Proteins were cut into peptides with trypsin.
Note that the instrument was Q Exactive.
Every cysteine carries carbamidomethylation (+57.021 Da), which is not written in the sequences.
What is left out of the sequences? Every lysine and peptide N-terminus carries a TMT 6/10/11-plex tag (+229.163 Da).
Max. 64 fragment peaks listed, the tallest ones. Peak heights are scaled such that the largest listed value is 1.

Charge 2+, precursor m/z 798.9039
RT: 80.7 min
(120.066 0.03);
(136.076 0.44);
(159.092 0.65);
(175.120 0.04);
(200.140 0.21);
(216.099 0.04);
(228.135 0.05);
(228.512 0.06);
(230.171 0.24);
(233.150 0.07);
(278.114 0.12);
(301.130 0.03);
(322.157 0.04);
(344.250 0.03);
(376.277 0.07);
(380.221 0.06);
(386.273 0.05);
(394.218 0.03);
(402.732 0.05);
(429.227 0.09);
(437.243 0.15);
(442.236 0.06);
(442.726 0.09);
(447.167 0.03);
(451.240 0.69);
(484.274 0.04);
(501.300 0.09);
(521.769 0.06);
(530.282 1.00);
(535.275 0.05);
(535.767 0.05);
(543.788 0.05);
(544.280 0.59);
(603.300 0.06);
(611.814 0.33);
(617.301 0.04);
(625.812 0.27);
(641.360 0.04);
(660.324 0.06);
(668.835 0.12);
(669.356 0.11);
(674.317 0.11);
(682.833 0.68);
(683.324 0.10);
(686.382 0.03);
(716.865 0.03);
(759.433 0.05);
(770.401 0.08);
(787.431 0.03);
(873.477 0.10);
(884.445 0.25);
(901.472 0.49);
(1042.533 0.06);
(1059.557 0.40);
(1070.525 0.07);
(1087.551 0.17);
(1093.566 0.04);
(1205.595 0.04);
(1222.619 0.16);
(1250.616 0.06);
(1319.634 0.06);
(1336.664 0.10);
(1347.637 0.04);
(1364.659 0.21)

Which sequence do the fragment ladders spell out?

Precursor m/z 798.9039, charge 2+, neutral mass 1595.793 Da.

Take a proton (1.007) as the start and read the b series from the N-terminus:
b1 386.273: +385.266 = R with the terminal +229.16
b2 501.300: +115.027 = D
b4 686.382: +185.082 = a gap that may be A + N, or G + Q (this step gives no order)
b5 787.431: +101.049 = T
b6 901.472: +114.041 = N
b7 1087.551: +186.079 = W
b8 1250.616: +163.065 = Y
b9 1364.659: +114.043 = N
What remains between the final b ion and the whole peptide (MH+, less water)? 214.13 = a gap that may be L/I + T (this step gives no order)

From these steps alone: RD[185.082]TNWYN[214.13].

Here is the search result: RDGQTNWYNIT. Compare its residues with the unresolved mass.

Gap 185.082 -> GQ (185.080)
Gap 214.13 -> IT (214.132)
Calculated mass 1595.790 Da; observed 1595.793 Da.

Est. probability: 0.99
Fragment assignments:
y1: 120.066
y2: 233.150
b1: 386.273
b2: 501.300
b4: 686.382
b5: 787.431
b5^2+: 394.218
b6: 901.472
b6^2+: 451.240
b7: 1087.551
b7^2+: 544.280
b8: 1250.616
b8^2+: 625.812
b9: 1364.659
b9^2+: 682.833
b2-NH3: 484.274
b4-NH3: 669.356
b5-NH3: 770.401
b6-NH3: 884.445
b6-H2O^2+: 442.236
b6-NH3^2+: 442.726
b7-NH3: 1070.525
b7-H2O^2+: 535.275
b7-NH3^2+: 535.767
b8-NH3^2+: 617.301
b9-NH3: 1347.637
b9-NH3^2+: 674.317
a5: 759.433
a6: 873.477
a7: 1059.557
a8: 1222.619
a9: 1336.664
internal-NI-CO: 200.140
internal-TN: 216.099
internal-NI: 228.135
internal-YN: 278.114
internal-NW: 301.130
imm. Y: 136.076
imm. W: 159.092
cleaved tag: 230.171